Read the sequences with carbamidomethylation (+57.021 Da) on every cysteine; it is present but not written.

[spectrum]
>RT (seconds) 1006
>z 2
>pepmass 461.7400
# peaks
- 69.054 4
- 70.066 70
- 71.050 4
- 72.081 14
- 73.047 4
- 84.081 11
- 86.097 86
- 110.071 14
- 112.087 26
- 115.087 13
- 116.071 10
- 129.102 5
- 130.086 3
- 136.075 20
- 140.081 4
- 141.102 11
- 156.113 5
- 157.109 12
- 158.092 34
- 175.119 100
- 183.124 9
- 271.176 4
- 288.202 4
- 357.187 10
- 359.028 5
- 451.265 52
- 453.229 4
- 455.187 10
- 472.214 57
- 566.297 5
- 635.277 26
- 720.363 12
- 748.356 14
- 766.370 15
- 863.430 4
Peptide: RAEDYLR
Reliability: high, 99%
Could also be: n/a
Mods: none | Theoretical neutral mass: 921.4668 Da | Error: -1.5 ppm | Cleavages seen: 5 of 6 | Protein match: Glutamine synthetase (glnA, P0A9C7) | Location: 111-117 | Taxon: Escherichia coli
What each peak is: 175.119 (y1), 288.202 (y2), 451.265 (y3), 566.297 (y4), 766.370 (y6), 357.187 (b3), 472.214 (b4), 635.277 (b5), 748.356 (b6), 157.109 (y1-H2O), 158.092 (y1-NH3), 271.176 (y2-NH3), 455.187 (b4-NH3), 720.363 (a6), 453.229 (prec-NH3(2+)), 86.097 (imm(L/I)), 112.087 (imm(R-NH3)), 136.075 (imm(Y))

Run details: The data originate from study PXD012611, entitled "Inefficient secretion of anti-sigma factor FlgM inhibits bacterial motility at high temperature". organism=Escherichia coli. Sample details: run type: fraction series; material: cells; pool: peptides of all growth temperatures (37°C and 42°C); extract: high pH reversed-phase peptide fraction. Cleaved with trypsin. Acquisition instrument: Q Exactive.